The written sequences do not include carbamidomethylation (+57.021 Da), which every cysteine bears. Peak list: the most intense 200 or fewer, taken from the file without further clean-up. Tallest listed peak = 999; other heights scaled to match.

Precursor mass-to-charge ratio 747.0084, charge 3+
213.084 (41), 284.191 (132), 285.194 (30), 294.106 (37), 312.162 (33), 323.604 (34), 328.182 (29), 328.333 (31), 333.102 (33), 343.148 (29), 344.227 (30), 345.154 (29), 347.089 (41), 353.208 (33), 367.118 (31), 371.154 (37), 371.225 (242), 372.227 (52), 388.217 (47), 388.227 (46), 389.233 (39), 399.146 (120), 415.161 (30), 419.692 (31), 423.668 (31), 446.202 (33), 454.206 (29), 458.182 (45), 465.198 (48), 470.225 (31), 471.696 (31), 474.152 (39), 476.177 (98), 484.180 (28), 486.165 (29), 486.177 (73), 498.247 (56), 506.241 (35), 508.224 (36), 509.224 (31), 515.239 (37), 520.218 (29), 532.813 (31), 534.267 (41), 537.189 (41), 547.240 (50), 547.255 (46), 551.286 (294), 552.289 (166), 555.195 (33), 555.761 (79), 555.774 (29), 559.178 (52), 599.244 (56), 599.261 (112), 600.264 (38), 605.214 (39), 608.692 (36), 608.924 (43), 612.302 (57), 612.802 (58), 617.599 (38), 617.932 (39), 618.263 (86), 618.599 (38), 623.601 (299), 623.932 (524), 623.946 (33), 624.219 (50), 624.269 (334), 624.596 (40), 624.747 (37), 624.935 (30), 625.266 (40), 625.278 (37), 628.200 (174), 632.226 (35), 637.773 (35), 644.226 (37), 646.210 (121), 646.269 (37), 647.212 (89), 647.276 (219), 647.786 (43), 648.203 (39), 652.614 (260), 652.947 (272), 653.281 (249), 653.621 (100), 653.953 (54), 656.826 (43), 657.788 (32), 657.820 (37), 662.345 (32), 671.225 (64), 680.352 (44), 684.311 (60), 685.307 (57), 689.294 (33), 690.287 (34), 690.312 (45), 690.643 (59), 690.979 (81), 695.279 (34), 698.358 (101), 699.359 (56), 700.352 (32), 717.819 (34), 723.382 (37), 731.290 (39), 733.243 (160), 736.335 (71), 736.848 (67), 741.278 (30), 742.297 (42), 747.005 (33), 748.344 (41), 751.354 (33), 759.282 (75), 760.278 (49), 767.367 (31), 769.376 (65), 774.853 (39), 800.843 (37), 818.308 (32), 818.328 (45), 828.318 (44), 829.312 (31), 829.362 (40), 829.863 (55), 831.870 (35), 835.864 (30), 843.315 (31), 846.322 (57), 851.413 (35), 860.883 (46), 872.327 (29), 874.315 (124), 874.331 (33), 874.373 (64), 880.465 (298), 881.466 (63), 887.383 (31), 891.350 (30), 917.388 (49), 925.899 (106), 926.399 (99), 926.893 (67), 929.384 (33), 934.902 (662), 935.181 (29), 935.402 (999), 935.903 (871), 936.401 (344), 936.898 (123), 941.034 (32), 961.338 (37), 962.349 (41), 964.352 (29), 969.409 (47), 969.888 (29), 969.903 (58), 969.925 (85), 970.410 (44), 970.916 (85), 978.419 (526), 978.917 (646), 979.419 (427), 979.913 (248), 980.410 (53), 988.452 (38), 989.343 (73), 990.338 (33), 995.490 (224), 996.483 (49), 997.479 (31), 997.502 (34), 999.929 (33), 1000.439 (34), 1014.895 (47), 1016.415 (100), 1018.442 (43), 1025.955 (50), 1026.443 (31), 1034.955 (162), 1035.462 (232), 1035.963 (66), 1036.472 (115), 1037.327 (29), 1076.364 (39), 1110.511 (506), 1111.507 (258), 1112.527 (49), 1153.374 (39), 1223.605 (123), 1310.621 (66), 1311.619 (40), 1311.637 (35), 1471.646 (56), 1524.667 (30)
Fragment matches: 935.402 = y16 2+ 13C, 935.903 = y16 2+ 13C2, 934.902 = y16 2+, 978.917 = y17 2+ 13C, 978.419 = y17 2+, 1110.511 = y9, 979.419 = y17 2+ 13C2, 936.401 = y16 2+ 13C3, 880.465 = y7, 551.286 = y4, 652.947 = y17 3+ 13C, 652.614 = y17 3+, 1111.507 = y9 13C, 653.281 = y17 3+ 13C2, 979.913 = y17 2+ 13C3, 371.225 = b4, 1035.462 = y18 2+ 13C, 995.490 = y8, 552.289 = y4 13C, 1034.955 = y18 2+, 284.191 = b3, 1223.605 = y10, 646.210 = internal-PDGECS, 399.146 = internal-PDGE, 1036.472 = y18 2+ 13C3, 925.899 = y16-H2O 2+, 698.358 = y5, 653.621 = y17 3+ 13C3, 1016.415 = b10, 926.399 = y16-H2O 2+ 13C, 476.177 = internal-CSID, 647.212 = internal-PDGECS 13C, 970.916 = y17-H2O 2+ 13C3, 690.979 = y18 3+ 13C2, 555.761 = y9 2+, 926.893 = y16-H2O 2+ 13C2, 1035.963 = y18 2+ 13C2, 1310.621 = y11, 769.376 = b8, 881.466 = y7 13C, 690.643 = y18 3+ 13C, 612.802 = y10 2+ 13C, 969.903 = y17-H2O 2+ 13C, 612.302 = y10 2+, 699.359 = y5 13C, 498.247 = y8 2+, 559.178 = internal-PDGEC, 372.227 = b4 13C, 1025.955 = y18-H2O 2+, 969.409 = y17-H2O 2+, 388.227 = y3, 547.255 = y9-NH3 2+, 690.312 = y18 3+, 970.410 = y17-H2O 2+ 13C2, 534.267 = y4-NH3, 1311.619 = y11 13C, 751.354 = b8-H2O, 929.384 = b9, 767.367 = y6, 1026.443 = y18-NH3 2+, 285.194 = b3 13C
Proposed peptide: AVISPDGECSIDDLS[-18.0106]FYVNR
Reliability: probable, 85%
Could also be: something else [outside chance, 15%]
Mods: dehydration on S15; Calculated mass: 2238.0263 Da; Intensity explained: 60%; Bonds covered: 13 of 19; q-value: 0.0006; Measured neutral mass: 2238.003 Da; Residues the ladder does not order: A1-V2, P5-E8, V18-R20

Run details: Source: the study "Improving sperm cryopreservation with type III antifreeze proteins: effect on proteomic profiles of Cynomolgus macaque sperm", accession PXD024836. For digestion, trypsin was used. Mass spectrometer: timsTOF Pro.